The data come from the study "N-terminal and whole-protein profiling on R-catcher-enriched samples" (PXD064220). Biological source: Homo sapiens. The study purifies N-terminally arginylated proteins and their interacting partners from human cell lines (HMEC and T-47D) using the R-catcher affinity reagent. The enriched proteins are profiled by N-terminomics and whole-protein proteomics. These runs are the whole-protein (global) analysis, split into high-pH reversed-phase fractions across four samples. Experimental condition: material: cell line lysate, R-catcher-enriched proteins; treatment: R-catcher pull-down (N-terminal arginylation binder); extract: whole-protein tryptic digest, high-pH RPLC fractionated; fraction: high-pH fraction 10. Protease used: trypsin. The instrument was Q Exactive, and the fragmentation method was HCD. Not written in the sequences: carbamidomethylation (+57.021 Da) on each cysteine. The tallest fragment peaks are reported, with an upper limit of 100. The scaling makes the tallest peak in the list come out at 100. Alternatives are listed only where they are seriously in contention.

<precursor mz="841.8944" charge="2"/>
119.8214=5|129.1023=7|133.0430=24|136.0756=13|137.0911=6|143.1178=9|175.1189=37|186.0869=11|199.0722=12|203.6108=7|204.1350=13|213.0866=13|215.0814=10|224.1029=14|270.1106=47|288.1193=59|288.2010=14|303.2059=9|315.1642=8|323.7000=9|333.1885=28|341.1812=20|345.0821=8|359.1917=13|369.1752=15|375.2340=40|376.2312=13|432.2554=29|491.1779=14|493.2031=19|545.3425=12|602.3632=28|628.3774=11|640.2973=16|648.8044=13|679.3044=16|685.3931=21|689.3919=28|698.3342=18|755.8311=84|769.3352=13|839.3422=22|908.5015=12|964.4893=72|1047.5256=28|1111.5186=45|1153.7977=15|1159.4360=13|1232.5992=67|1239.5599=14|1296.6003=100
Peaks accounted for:
y1 +R: 175.1189
y2 +L: 288.2010
y3 +S: 375.2340
y5 +GL: 545.3425
y6 +G: 602.3632
y7 +S: 689.3919
y9 +GW[Dioxidation]: 964.4893
y10 +M[Oxidation]: 1111.5186
y11 +Q: 1239.5599
y12 +G: 1296.6003
y12++: 648.8044
y13++ +V: 698.3342
b3 +ESA: 288.1193
y10-CH4SO: 1047.5256
y12-CH4SO: 1232.5992
y12-NH3++: 640.2973
b2-H2O: 199.0722
b3-H2O: 270.1106
b4-H2O: 369.1752
int(GQ): 186.0869
int(SAVG): 315.1642
Proposed peptide: ESAVGQM[Oxidation]GW[Dioxidation]SGGLSLR 90%
Matched intensity: 58%; Bonds covered: 11 of 15; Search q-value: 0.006; Protein match: 182 kDa tankyrase-1-binding protein (TNKS1BP1, Q9C0C2); Location: 1186-1201; Organism: Homo sapiens; Observed mass: 1681.774 Da; Order not shown by the fragments: E1-A3, G8-W9, G12-L13